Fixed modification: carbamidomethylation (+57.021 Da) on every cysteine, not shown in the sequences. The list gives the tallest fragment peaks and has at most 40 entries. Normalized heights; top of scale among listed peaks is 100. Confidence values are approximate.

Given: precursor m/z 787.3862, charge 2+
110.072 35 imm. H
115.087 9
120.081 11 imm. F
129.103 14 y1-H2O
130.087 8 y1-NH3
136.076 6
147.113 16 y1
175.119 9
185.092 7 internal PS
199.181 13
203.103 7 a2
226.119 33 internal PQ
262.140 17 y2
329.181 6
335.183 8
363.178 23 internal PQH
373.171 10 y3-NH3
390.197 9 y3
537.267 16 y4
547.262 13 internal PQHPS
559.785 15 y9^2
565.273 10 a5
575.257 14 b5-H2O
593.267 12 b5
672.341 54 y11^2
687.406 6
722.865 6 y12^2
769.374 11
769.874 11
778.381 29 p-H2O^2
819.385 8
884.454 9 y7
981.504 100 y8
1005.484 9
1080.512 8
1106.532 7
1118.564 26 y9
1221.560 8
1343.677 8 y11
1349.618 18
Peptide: Q(+0.98)TPQHPSFLFQDK
Match confidence: 99%
Mods: deamidation on Q1 | Intensity explained: 79% | Protein's organism: Homo sapiens | Measured neutral mass: 1572.758 Da

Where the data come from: Sample origin: Homo sapiens. Ion dissociation was performed by HCD.